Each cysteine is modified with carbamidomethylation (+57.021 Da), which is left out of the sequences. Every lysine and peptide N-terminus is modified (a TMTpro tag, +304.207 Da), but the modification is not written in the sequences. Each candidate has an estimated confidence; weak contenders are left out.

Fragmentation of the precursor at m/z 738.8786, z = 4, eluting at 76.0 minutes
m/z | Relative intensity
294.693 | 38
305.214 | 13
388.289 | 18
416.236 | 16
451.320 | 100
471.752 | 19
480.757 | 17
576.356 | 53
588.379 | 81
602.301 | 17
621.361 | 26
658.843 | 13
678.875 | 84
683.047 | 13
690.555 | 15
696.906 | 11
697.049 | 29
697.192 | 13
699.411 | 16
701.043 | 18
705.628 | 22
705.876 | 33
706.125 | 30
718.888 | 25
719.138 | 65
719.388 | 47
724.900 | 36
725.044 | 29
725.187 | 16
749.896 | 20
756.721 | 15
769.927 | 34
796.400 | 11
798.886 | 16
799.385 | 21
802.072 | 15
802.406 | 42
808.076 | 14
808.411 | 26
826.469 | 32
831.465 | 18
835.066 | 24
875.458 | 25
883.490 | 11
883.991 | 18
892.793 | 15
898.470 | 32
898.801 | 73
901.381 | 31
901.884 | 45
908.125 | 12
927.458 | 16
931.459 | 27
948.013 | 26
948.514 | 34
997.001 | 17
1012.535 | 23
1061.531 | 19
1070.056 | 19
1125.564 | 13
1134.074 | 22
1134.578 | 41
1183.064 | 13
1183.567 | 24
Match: NFNEKDS[Phospho]LLNEENEHK
Probability: 0.99
Modifications: phosphorylation on S7
Share of listed intensity explained: 49%
Backbone bonds with an ion: 9 of 15
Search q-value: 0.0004
From protein: Rhoptry protein (PF3D7_1466900, Q8IKG8)
Organism: Plasmodium falciparum
Precursor neutral mass: 2951.485 Da
Order not fixed by the main ion series: N1-F2, N3-K5, S7-L8, N10-E11, N13-E14
Annotated peaks: 294.693: y2++; 305.214: whole tag; 416.236: y4++; 451.320: y1+; 471.752: y5-H2O++; 480.757: y5++; 588.379: y2+; 602.301: y7++; 621.361: b5++; 658.843: y8++; 678.875: b6++; 699.411: y3-H2O+; 749.896: y10-H3PO4++; 769.927: b8-H3PO4++; 796.400: y14+++; 798.886: y10++; 799.385: y10++ 13C; 826.469: b9-H3PO4++; 831.465: y4+; 875.458: b9++; 883.490: b10-H3PO4++; 883.991: b10-H3PO4++ 13C; 948.013: b11-H3PO4++; 948.514: b11-H3PO4++ 13C; 997.001: b11++; 1012.535: b12-H3PO4++; 1061.531: b12++; 1134.074: b14-H3PO4++; 1134.578: b14-H3PO4++ 13C; 1183.064: b14++; 1183.567: b14++ 13C

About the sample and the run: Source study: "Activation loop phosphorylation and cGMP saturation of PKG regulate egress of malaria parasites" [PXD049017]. Sampled organism(s): Plasmodium falciparum 3D7. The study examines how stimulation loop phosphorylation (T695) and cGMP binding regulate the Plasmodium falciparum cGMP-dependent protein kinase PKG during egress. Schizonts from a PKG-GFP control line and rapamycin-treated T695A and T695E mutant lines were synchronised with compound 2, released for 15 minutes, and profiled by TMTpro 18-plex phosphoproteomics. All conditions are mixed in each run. Sample details: strain: 3D7; material: schizonts; treatment: compound 2 for 2 h then washout for 15 min; extract: phosphopeptides (SMOAC TiO2 and Fe-NTA), high pH reversed-phase fraction; tmt mix: PKG-GFP control, pkg T695A and pkg T695E lines (rapamycin treated), 3 biological x 2 technical replicates; fraction: 4. Peptides were generated by digestion with trypsin. Recorded with CID fragmentation (instrument: Orbitrap Eclipse).